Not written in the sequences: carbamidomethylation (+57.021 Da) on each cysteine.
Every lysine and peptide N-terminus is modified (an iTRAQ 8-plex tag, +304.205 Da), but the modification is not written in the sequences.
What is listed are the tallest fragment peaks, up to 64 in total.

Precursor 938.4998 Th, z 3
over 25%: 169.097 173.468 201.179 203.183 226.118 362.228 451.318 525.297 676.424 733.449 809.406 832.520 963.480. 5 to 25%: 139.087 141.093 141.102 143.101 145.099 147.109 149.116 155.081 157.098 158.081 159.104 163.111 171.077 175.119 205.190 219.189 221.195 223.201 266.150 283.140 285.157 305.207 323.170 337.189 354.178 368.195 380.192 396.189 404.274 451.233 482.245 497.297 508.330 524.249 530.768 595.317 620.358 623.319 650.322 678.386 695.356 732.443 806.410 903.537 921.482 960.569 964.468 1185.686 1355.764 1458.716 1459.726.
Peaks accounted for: internal PA-CO = 141.102, internal PG = 155.081, internal VG = 157.098, internal PA = 169.097, internal P(ox)G = 171.077, internal PQ = 226.118, internal GPQ = 283.140, internal GAVG = 285.157, internal PGPA = 323.170, internal PQGA = 354.178, b1 = 362.228, internal PGPAG = 380.192, internal P(ox)GPQ = 396.189, y1 = 451.318, a2 = 497.297, y2 = 508.330, b2 = 525.297, y4 = 676.424, y12(2+) = 678.386, b4 = 695.356, y5 = 733.449, b5 = 809.406, y6 = 832.520, y8 = 960.569, b7 = 963.480, y10 = 1185.686, y12 = 1355.764, b14 = 1458.716, b14 13C = 1459.726
Possible sequences:
- GYP(ox)GNPGPAGAAGAP(ox)GPQGAVGPAGK	70%
Observed mass: 2812.478 Da

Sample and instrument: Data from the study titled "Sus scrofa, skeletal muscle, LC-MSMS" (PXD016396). The sample derives from Sus scrofa domesticus. Peptides were generated by digestion with trypsin. Note that the data were acquired on Orbitrap Fusion with HCD fragmentation.